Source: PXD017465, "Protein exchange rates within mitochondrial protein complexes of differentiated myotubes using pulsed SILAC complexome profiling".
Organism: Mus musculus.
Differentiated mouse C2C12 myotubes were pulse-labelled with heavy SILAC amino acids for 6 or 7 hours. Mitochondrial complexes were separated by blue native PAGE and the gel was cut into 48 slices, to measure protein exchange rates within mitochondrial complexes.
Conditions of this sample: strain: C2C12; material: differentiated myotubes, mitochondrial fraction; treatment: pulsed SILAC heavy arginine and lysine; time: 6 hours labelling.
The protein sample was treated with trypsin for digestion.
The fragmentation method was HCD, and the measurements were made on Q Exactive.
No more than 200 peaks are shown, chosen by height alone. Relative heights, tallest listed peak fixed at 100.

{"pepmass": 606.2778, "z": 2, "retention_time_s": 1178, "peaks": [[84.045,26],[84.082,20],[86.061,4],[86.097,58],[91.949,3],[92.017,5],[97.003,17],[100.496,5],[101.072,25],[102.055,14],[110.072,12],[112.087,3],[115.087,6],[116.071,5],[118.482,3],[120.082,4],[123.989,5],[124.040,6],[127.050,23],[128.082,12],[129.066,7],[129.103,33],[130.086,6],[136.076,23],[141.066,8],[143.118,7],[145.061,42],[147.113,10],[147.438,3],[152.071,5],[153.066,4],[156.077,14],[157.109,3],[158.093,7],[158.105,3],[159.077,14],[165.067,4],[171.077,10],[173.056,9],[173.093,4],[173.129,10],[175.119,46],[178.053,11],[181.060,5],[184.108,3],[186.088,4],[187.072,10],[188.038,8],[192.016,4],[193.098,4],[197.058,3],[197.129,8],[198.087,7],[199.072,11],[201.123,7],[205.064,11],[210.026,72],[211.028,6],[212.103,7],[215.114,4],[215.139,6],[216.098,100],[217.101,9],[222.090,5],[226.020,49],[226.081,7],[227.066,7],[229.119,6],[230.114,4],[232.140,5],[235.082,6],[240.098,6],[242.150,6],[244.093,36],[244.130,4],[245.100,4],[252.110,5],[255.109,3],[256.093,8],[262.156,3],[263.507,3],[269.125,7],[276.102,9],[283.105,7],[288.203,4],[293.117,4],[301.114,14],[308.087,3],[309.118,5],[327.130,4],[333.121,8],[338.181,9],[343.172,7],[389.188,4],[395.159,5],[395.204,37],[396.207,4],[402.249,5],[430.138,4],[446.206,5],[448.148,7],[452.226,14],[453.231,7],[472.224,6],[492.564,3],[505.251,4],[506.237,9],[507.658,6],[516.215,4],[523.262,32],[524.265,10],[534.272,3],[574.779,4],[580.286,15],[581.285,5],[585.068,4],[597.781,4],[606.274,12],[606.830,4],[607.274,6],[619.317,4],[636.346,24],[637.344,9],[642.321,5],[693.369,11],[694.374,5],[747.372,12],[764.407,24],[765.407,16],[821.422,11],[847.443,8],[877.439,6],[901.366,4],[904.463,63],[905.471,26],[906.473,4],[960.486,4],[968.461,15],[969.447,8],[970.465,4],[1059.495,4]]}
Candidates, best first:
1) D(cam)AGM(ox)QLQGYR - 65%
2) (cam)-DAGM(ox)QLQGYR - 25%
The fragments leave the site open.
Taxon: Mus musculus
Measured neutral mass: 1210.541 Da
Explained peaks, assuming the first: 175.119 is y1, 338.181 is y2, 395.204 is y3, 523.262 is y4, 636.346 is y5, 764.407 is y6, 968.461 is y8, 244.093 is b2, 301.114 is b3, 448.148 is b4, 157.109 is y1-H2O, 158.093 is y1-NH3, 505.251 is y4-H2O, 506.237 is y4-NH3, 619.317 is y5-NH3, 747.372 is y6-NH3, 847.443 is y7-CH4SO, 904.463 is y8-CH4SO, 226.081 is b2-H2O, 283.105 is b3-H2O, 430.138 is b4-H2O, 145.061 is a1, 216.098 is a2, 606.274 is prec++, 276.102 is int AGM(ox), 333.121 is int GM(ox)Q, 389.188 is int M(ox)QL, 446.206 is int GM(ox)QL, 84.045 is Q-NH3 immonium, 86.097 is L/I immonium, 101.072 is Q immonium, 112.087 is R-NH3 immonium, 136.076 is Y immonium, 217.101 is a2 13C, 396.207 is y3 13C, 524.265 is y4 13C, 637.344 is y5 13C, 765.407 is y6 13C, 905.471 is y8-CH4SO 13C, 906.473 is y8-CH4SO 13C2